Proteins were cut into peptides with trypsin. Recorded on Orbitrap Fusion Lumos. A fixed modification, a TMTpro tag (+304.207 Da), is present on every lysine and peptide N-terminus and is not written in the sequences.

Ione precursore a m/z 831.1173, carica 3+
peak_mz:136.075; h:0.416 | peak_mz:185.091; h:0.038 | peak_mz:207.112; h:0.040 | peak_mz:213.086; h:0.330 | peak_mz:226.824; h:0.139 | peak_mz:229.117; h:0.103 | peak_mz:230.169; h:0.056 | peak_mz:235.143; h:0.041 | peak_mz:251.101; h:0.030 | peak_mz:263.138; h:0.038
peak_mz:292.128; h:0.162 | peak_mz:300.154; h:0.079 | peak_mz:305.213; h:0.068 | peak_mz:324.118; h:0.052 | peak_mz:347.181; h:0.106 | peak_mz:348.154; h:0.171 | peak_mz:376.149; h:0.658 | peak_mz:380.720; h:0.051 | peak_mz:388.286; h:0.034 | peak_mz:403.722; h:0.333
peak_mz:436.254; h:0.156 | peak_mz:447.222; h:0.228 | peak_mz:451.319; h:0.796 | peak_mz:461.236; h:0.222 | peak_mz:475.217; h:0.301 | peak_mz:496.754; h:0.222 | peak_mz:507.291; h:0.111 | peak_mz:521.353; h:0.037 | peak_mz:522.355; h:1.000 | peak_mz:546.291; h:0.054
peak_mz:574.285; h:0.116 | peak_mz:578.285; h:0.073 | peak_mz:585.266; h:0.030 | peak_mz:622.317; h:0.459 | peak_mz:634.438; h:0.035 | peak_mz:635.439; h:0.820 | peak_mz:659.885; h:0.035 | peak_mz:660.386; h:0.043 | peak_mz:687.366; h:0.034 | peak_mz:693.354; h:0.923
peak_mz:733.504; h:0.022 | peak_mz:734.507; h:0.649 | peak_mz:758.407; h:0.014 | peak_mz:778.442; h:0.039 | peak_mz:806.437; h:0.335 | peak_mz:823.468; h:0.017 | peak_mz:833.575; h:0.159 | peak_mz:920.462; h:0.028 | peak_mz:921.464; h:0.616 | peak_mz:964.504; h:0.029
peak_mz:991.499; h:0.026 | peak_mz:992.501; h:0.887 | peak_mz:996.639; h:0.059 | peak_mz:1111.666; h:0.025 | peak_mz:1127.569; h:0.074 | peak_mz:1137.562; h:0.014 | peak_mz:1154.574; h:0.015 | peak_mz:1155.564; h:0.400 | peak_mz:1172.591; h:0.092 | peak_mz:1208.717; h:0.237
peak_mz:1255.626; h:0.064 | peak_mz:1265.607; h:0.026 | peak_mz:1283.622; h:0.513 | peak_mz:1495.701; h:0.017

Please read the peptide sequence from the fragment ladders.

At charge 3+, a precursor m/z of 831.1173 gives a neutral mass of 2490.330 Da.

The y-ion series, read from the C-terminus, with a start of 19.018 (water plus a proton):
y1 451.319: +432.301 = K(+304.21)
y2 522.355: +71.036 = A
y3 635.439: +113.084 = L/I
y4 734.507: +99.068 = V
y5 833.575: +99.068 = V
y6 996.639: +163.064 = Y
y7 1111.666: +115.027 = D
y8 1208.717: +97.051 = P
Whole peptide (MH+) minus the last y ion: 1282.62 = a stretch that the mass alone does not identify

b ions: N-terminus first, starting mass one proton (1.007):
b1 436.254: +435.247 = M with the terminal +304.21
b2 507.291: +71.037 = A
b3 622.317: +115.026 = D
b4 693.354: +71.037 = A
b5 806.437: +113.083 = L/I
b6 921.464: +115.027 = D
b7 992.501: +71.037 = A
b8 1155.564: +163.063 = Y
b9 1283.622: +128.058 = Q
b11 1495.701: +212.079 = a gap that could be D + P

The matched sequence, MADAIDAYQPDYVVLAK, has a theoretical mass of 2490.333 Da. Note that the steps do not separate L from I.

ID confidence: 99%
Peaks accounted for: 136.08 -> immonium Y | 185.09 -> int(PD-CO) | 213.09 -> int(PD) | 229.12 -> int(ID) | 235.14 -> int(YV-CO) | 263.14 -> int(YV) | 292.13 -> int(YQ) | 300.15 -> int(DAI) | 305.21 -> tag ion | 376.15 -> int(PDY) | 436.25 -> b1 | 451.32 -> y1 | 475.22 -> int(PDYV) | 507.29 -> b2 | 522.36 -> y2 | 574.29 -> int(PDYVV) | 622.32 -> b3 | 635.44 -> y3 | 659.89 -> y9-H2O++ | 660.39 -> y9-H2O++ 13C | 687.37 -> int(PDYVVL) | 693.35 -> b4 | 734.51 -> y4 | 778.44 -> a5 | 806.44 -> b5 | 833.58 -> y5 | 921.46 -> b6 | 964.50 -> a7 | 992.50 -> b7 | 996.64 -> y6 | 1111.67 -> y7 | 1127.57 -> a8 | 1137.56 -> b8-H2O | 1155.56 -> b8 | 1208.72 -> y8 | 1255.63 -> a9 | 1265.61 -> b9-H2O | 1283.62 -> b9 | 1495.70 -> b11